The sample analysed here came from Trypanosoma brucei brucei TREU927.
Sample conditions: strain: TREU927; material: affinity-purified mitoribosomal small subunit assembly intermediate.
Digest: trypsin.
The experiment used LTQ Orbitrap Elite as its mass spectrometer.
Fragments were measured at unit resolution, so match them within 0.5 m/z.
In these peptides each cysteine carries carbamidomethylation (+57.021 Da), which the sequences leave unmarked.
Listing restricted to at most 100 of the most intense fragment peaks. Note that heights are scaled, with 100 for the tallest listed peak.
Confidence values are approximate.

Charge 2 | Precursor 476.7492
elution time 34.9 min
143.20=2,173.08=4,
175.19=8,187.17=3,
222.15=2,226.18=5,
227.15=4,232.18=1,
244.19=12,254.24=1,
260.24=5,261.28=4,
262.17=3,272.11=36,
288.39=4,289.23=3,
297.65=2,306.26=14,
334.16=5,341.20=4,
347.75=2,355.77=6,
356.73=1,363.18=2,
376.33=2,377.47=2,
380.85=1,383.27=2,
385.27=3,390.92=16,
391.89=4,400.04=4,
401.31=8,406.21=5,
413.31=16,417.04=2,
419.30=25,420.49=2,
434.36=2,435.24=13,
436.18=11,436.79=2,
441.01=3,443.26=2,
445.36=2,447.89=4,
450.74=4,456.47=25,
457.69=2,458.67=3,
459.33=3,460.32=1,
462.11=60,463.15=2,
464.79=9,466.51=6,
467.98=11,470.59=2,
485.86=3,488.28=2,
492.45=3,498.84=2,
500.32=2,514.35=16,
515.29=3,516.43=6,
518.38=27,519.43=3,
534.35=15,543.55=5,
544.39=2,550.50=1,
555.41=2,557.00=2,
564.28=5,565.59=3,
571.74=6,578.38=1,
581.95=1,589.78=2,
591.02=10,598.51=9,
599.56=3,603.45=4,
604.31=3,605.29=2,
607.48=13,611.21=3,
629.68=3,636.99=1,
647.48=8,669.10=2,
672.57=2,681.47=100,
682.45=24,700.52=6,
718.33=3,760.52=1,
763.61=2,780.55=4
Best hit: DGVYVLMR [99%]
Elemental formula: C42H69N11O12S
Monoisotopic mass: 951.4848 Da
Protein: Uncharacterized protein (Tb11.01.2920, Q383G5)
Residues: 93-100
Organism: Trypanosoma brucei
Measured neutral mass: 951.484 Da
Residues the ladder does not order: D1-G2
Fragment matches: b2 at 173.08, y1 at 175.19, a3 at 244.19, b3 at 272.11, y2 at 306.26, y6²⁺ at 390.92, y3-H2O at 401.31, y3 at 419.30, y3 13C at 420.49, b4 at 435.24, prec-H2O²⁺ at 467.98, y4 at 518.38, y4 13C at 519.43, b5 at 534.35, b6 at 647.48, y5 at 681.47, y5 13C at 682.45, y6 at 780.55